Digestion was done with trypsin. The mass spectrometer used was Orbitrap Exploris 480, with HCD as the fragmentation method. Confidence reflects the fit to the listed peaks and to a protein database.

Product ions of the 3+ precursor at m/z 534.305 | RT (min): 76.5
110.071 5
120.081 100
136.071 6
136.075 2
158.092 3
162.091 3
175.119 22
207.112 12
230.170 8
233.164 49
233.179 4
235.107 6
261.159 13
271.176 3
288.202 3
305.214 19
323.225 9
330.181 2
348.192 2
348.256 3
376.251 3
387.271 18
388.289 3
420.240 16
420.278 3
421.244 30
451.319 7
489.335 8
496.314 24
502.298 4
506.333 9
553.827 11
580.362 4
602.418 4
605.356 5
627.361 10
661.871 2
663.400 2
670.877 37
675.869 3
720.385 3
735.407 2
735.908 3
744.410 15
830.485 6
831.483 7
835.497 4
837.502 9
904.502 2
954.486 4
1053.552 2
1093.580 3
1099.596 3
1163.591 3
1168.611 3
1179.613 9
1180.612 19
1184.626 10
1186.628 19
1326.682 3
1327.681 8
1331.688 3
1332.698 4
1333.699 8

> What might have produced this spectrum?
IFSFDGK(+304.21)DVLR
Match confidence: 99%

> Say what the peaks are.
mz,ion
175.119,y1
288.202,y2
387.271,y3
502.298,y4
496.314,y6++
553.827,y7++
627.361,y8++
670.877,y9++
744.410,y10++
261.159,b2
348.192,b3
158.092,y1-NH3
271.176,y2-NH3
661.871,y9-H2O++
735.407,y10-H2O++
330.181,b3-H2O
233.164,a2
207.112,internal FS-CO
235.107,internal FS
605.356,internal DGK(+304.21)
720.385,internal DGK(+304.21)D
120.081,immonium F
305.214,intact tag
735.908,y10-H2O++ 13C

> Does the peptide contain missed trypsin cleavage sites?
1, on the C-terminal side of K7.

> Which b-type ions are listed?
b2 and b3.